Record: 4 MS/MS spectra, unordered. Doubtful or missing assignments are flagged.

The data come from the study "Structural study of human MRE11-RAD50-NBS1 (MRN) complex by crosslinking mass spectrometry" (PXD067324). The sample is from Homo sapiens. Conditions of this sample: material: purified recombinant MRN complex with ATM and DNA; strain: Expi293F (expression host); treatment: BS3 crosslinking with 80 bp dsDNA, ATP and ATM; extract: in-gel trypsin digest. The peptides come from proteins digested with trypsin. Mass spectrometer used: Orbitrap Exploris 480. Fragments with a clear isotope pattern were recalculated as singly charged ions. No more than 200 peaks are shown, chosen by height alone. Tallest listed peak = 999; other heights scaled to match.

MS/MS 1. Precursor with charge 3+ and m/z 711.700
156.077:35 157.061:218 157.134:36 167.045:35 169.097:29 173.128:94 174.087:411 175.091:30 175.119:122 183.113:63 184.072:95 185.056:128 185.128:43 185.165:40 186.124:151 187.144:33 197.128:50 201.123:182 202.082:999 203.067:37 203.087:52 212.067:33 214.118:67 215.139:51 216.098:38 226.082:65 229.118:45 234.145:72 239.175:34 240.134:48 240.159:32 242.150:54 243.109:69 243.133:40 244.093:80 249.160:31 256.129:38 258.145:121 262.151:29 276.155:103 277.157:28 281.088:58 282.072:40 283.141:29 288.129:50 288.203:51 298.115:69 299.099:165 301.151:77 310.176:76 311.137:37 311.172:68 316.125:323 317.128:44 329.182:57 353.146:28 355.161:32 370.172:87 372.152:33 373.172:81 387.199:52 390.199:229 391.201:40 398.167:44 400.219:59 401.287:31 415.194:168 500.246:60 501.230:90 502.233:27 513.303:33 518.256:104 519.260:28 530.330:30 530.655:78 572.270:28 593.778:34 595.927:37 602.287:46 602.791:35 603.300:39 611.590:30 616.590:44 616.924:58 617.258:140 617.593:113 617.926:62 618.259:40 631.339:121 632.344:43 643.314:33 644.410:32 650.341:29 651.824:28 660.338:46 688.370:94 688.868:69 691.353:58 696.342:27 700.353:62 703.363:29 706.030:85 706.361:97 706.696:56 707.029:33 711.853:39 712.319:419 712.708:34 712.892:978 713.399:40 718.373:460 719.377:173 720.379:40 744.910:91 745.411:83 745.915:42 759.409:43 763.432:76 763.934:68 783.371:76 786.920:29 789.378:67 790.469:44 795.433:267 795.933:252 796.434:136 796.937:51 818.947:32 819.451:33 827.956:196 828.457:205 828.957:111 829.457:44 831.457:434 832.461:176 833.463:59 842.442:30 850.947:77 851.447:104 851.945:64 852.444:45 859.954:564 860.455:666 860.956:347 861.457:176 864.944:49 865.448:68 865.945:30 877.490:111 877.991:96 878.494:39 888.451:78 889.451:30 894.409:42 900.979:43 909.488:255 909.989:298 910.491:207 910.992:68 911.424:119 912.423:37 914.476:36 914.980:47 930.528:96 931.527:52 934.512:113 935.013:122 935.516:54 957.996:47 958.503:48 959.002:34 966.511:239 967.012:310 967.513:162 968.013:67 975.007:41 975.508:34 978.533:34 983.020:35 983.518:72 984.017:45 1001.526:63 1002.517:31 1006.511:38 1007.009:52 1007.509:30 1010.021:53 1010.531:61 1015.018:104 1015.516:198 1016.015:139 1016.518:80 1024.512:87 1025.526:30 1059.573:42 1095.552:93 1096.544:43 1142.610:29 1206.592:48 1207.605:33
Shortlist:
1. NSNVETLKM[Carbamidomethyl]EVISLQNEK	40%
2. NSNVETLK[Carbamidomethyl]MEVISLQNEK	30%
Measured neutral mass: 2132.078 Da
Matched peaks, taking the likeliest candidate:
- y2, 276.155
- y3, 390.199
- y4, 518.256
- y5, 631.339
- y6, 718.373
- y7, 831.457
- y8, 930.528
- y9, 1059.573
- y11++, 688.370
- y12++, 744.910
- y13++, 795.433
- y14++, 859.954
- y15++, 909.488
- y16++, 966.511
- y17++, 1010.021
- b2, 202.082
- b3, 316.125
- b4, 415.194
- b10++, 602.287
- b11++, 651.824
- y2-H2O, 258.145
- y3-NH3, 373.172
- y4-H2O, 500.246
- y4-NH3, 501.230
- y13-NH3++, 786.920
- y14-H2O++, 850.947
- y14-NH3++, 851.447
- y15-NH3++, 900.979
- y16-NH3++, 957.996
- b2-H2O, 184.072
- b2-NH3, 185.056
- b3-H2O, 298.115
- b3-NH3, 299.099
- b4-NH3, 398.167
- b10-NH3++, 593.778
- b11-NH3++, 643.314
- a2, 174.087
- a3, 288.129
- a4, 387.199
- p-NH3+++, 706.030
- internal-IS-CO, 173.128
- internal-IS-H2O, 183.113
- internal-NV-CO, 186.124
- internal-TL-CO, 187.144
- internal-TL-H2O, 197.128
- internal-IS, 201.123
- internal-NV, 214.118
- internal-TL, 215.139
- internal-NE-CO, 216.098
- internal-NE-H2O, 226.082
- internal-VE, 229.118
- internal-LQ, 242.150
- internal-QN, 243.109
- internal-NE, 244.093
- internal-SNV-H2O, 283.141
- internal-SNV, 301.151
- internal-SLQ-H2O, 311.172
- internal-SLQ, 329.182
- internal-QNE, 372.152
- a2 13C, 175.091
- b2 13C, 203.087
- y2 13C, 277.157
- b3 13C, 317.128
- y3 13C, 391.201
- y4-NH3 13C, 502.233
- y4 13C, 519.260
- b10++ 13C, 602.791
- y5 13C, 632.344
- y11++ 13C, 688.868
- p-NH3+++ 13C, 706.361
- p-NH3+++ 13C2, 706.696
- p-NH3+++ 13C3, 707.029
- y6 13C, 719.377
- y6 13C2, 720.379
- y12++ 13C, 745.411
- y12++ 13C2, 745.915
- y13++ 13C, 795.933
- y13++ 13C2, 796.434
- y13++ 13C3, 796.937
- y7 13C, 832.461
- y7 13C2, 833.463
- y14-NH3++ 13C, 851.945
- y14-NH3++ 13C2, 852.444
- y14++ 13C, 860.455
- y14++ 13C2, 860.956
- y14++ 13C3, 861.457
- y15++ 13C, 909.989
- y15++ 13C2, 910.491
- y15++ 13C3, 910.992
- y8 13C, 931.527
- y16-NH3++ 13C, 958.503
- y16-NH3++ 13C2, 959.002
- y16++ 13C, 967.012
- y16++ 13C2, 967.513
- y16++ 13C3, 968.013
- y17++ 13C, 1010.531

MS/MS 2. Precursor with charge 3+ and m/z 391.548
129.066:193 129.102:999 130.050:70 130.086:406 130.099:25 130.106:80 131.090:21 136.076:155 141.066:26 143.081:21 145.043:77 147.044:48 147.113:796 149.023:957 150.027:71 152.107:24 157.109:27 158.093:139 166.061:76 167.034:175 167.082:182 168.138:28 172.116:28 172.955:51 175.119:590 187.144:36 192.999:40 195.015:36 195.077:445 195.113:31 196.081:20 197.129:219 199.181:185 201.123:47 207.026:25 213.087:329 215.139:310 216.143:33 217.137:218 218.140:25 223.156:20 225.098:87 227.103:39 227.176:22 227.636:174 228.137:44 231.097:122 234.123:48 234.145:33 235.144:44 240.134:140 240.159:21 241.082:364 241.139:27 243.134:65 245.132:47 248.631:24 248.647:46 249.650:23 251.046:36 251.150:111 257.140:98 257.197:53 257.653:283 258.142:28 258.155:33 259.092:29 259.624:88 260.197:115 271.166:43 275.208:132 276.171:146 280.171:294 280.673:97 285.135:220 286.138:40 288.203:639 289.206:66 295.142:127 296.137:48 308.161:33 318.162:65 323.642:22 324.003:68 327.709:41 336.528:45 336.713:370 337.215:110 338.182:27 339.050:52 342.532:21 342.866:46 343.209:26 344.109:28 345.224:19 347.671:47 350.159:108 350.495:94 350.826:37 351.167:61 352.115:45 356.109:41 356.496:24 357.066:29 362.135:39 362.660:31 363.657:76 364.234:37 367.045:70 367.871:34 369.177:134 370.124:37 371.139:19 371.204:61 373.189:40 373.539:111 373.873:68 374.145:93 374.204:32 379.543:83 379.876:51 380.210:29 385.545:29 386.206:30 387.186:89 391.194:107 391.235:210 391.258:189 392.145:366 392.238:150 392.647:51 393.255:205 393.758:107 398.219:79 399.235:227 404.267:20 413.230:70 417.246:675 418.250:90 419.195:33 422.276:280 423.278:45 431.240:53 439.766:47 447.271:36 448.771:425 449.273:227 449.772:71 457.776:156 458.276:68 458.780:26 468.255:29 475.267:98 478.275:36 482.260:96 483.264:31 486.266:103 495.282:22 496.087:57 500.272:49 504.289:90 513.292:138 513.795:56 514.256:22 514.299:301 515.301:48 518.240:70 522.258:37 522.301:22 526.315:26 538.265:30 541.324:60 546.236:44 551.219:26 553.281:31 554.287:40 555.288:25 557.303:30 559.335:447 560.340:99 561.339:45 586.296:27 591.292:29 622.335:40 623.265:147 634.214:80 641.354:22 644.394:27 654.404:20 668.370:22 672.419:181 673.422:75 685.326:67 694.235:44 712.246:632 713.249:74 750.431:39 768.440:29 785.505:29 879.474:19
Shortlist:
1. EEEIIHFKK	99%
Molecular formula: C54H85N13O16 | Intensity explained: 31% | Backbone bonds with an ion: 8 of 8 | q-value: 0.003 | Protein match: DNA repair protein RAD50 (RAD50, Q92878) | Measured neutral mass: 1171.622 Da | Termini: one end was not made by the enzyme
Matched peaks:
- y1, 147.113
- y2, 275.208
- y3, 422.276
- y4, 559.335
- y4++, 280.171
- y5, 672.419
- y5++, 336.713
- y6, 785.505
- y6++, 393.255
- y7++, 457.776
- y8++, 522.301
- b2, 259.092
- y1-H2O, 129.102
- y1-NH3, 130.086
- y2-H2O, 257.197
- y3-H2O, 404.267
- y4-H2O, 541.324
- y7-H2O++, 448.771
- y8-H2O++, 513.292
- b2-H2O, 241.082
- b3-H2O, 370.124
- a2, 231.097
- p-H2O+++, 385.545
- internal-IIH, 364.234
- internal-IHF, 398.219
- internal-HFK, 413.230
- internal-IHFK, 526.315
- y1-NH3 13C, 131.090
- y4++ 13C, 280.673
- y5++ 13C, 337.215
- y6++ 13C, 393.758
- y3 13C, 423.278
- y7-H2O++ 13C, 449.273
- y7-H2O++ 13C2, 449.772
- y7++ 13C, 458.276
- y7++ 13C2, 458.780
- y8-H2O++ 13C, 513.795
- y4 13C, 560.340
- y4 13C2, 561.339
- y5 13C, 673.422

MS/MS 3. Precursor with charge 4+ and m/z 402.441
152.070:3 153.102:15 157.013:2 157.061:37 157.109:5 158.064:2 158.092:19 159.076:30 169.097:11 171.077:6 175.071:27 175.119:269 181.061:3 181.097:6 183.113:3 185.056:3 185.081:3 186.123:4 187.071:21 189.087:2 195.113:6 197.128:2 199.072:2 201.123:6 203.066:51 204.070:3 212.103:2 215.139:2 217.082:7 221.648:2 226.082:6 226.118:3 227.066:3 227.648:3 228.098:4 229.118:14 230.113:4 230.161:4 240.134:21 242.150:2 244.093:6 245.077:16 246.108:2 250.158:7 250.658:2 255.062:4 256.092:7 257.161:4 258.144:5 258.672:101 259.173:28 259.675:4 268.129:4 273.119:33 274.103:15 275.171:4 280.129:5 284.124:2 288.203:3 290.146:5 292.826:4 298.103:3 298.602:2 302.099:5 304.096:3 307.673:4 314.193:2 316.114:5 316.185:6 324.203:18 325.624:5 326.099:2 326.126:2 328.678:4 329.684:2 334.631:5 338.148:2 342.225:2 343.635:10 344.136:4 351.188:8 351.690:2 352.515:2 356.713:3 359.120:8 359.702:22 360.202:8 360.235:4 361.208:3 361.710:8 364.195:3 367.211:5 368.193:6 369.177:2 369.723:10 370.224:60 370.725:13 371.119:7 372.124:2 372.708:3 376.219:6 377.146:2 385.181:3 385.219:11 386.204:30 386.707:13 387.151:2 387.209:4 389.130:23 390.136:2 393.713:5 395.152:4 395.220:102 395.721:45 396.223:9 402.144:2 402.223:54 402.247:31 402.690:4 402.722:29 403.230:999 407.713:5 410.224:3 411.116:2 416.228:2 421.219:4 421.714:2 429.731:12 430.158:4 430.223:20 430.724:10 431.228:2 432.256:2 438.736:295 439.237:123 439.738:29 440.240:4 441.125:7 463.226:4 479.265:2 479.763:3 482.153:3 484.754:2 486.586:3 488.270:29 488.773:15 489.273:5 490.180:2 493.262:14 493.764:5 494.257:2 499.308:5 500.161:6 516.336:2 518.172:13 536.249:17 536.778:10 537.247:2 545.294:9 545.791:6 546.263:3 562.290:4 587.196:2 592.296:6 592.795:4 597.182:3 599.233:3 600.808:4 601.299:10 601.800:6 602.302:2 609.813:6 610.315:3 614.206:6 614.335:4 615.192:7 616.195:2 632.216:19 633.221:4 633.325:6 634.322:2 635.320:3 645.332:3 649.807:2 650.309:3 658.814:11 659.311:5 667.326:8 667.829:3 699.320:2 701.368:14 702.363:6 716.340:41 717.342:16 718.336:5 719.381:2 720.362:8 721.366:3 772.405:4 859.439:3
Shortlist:
1. SDADENVSASDK[Carbamidomethyl]RR	70%
Measured neutral mass: 1605.735 Da
Matched peaks:
- y1, 175.119
- y3, 516.336
- y3++, 258.672
- y4++, 316.185
- y5++, 359.702
- y5+++, 240.134
- y6++, 395.220
- y7++, 438.736
- y7+++, 292.826
- y8++, 488.270
- y9++, 545.294
- y10++, 609.813
- y11++, 667.326
- b2, 203.066
- b3, 274.103
- b4, 389.130
- b5, 518.172
- b6, 632.216
- y1-H2O, 157.109
- y1-NH3, 158.092
- y2-NH3, 314.193
- y3-NH3, 499.308
- y3-NH3++, 250.158
- y4-NH3, 614.335
- y4-NH3++, 307.673
- y5-NH3, 701.368
- y5-NH3++, 351.188
- y6-NH3, 772.405
- y7-NH3, 859.439
- y7-H2O++, 429.731
- y7-NH3++, 430.223
- y8-H2O++, 479.265
- y9-NH3++, 536.778
- y10-H2O++, 600.808
- y10-NH3++, 601.299
- y11-NH3++, 658.814
- b2-H2O, 185.056
- b3-H2O, 256.092
- b4-H2O, 371.119
- b5-H2O, 500.161
- b6-H2O, 614.206
- b6-NH3, 615.192
- a2, 175.071
- a3, 246.108
- a5, 490.180
- p+++, 536.249
- internal-SA, 159.076
- internal-DA, 187.071
- internal-DE-CO, 217.082
- internal-EN-H2O, 226.082
- internal-DE-H2O, 227.066
- internal-EN, 244.093
- internal-DE, 245.077
- internal-VSA, 258.144
- internal-ADE-H2O, 298.103
- internal-DAD, 302.099
- internal-ADE, 316.114
- internal-K[Carbamidomethyl]R, 342.225
- internal-DEN, 359.120
- internal-ADEN, 430.158
- b2 13C, 204.070
- y3-NH3++ 13C, 250.658
- y3++ 13C, 259.173
- y3++ 13C2, 259.675
- y5-NH3++ 13C, 351.690
- y5++ 13C, 360.202
- b4-H2O 13C, 372.124
- b4 13C, 390.136
- y6++ 13C, 395.721
- y6++ 13C2, 396.223
- y7-NH3++ 13C, 430.724
- y7-NH3++ 13C2, 431.228
- y7++ 13C, 439.237
- y7++ 13C2, 439.738
- y7++ 13C3, 440.240
- y8++ 13C, 488.773
- y8++ 13C2, 489.273
- y9++ 13C, 545.791
- y10-NH3++ 13C, 601.800
- y10-NH3++ 13C2, 602.302
- y10++ 13C, 610.315
- b6-NH3 13C, 616.195
- b6 13C, 633.221
- y11-NH3++ 13C, 659.311
- y11++ 13C, 667.829

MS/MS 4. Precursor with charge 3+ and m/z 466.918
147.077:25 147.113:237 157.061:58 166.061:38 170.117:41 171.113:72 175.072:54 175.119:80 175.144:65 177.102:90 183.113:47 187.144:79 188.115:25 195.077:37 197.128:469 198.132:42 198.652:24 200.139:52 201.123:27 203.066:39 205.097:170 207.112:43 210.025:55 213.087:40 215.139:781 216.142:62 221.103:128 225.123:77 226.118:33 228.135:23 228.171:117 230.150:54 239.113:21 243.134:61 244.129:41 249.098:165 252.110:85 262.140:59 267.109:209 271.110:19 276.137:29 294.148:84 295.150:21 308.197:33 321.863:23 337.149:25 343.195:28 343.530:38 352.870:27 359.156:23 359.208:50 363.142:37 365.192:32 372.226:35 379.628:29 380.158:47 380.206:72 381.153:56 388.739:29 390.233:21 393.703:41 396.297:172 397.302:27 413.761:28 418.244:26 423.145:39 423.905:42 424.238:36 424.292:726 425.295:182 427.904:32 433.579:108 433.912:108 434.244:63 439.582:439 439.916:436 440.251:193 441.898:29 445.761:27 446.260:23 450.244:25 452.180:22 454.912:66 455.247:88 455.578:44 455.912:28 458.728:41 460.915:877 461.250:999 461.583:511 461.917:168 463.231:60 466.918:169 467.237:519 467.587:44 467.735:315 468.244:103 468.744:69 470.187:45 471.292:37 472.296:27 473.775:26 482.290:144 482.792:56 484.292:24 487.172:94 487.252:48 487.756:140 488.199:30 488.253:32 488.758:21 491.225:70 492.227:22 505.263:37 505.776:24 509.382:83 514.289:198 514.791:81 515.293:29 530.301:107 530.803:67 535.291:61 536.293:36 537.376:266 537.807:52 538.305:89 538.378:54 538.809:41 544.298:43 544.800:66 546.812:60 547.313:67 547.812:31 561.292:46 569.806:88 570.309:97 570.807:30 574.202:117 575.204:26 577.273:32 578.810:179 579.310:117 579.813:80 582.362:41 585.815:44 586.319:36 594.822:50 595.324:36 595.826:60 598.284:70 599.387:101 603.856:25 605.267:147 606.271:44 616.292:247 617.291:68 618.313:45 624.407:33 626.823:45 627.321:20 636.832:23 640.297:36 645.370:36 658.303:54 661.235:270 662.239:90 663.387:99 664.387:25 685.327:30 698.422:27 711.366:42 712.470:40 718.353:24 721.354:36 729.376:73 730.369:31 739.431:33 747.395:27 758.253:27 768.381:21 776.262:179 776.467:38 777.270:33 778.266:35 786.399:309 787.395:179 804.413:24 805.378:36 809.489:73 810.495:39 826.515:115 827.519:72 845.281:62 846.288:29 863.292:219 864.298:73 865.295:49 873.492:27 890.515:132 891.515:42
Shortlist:
1. EIEHNLSK[Carbamidomethyl]IMK	55%
2. EIEHNLSKIM[Carbamidomethyl]K	20%
Measured neutral mass: 1397.732 Da
Matched peaks, taking the likeliest candidate:
- y1, 147.113
- y5, 663.387
- y6, 776.467
- y6++, 388.739
- y7, 890.515
- y7++, 445.761
- y8++, 514.289
- y8+++, 343.195
- y9++, 578.810
- y10+++, 423.905
- b2, 243.134
- b10++, 626.823
- y5-H2O, 645.370
- y7-NH3, 873.492
- y8-NH3++, 505.776
- y9-H2O++, 569.806
- b2-H2O, 225.123
- b4-H2O, 491.225
- b5-H2O, 605.267
- b6-H2O, 718.353
- b7-H2O, 805.378
- b10-NH3++, 618.313
- a2, 215.139
- p-H2O+++, 460.915
- p+++, 466.918
- internal-EHN-H2O, 363.142
- internal-HNL, 365.192
- internal-EHN, 381.153
- a2 13C, 216.142
- y10+++ 13C, 424.238
- y7++ 13C, 446.260
- p-H2O+++ 13C, 461.250
- p-H2O+++ 13C2, 461.583
- p-H2O+++ 13C3, 461.917
- b4-H2O 13C, 492.227
- y8++ 13C, 514.791
- y8++ 13C2, 515.293
- y9-H2O++ 13C, 570.309
- y9-H2O++ 13C2, 570.807
- y9++ 13C, 579.310
- y9++ 13C2, 579.813
- b5-H2O 13C, 606.271
- b10++ 13C, 627.321
- y5 13C, 664.387
- y7 13C, 891.515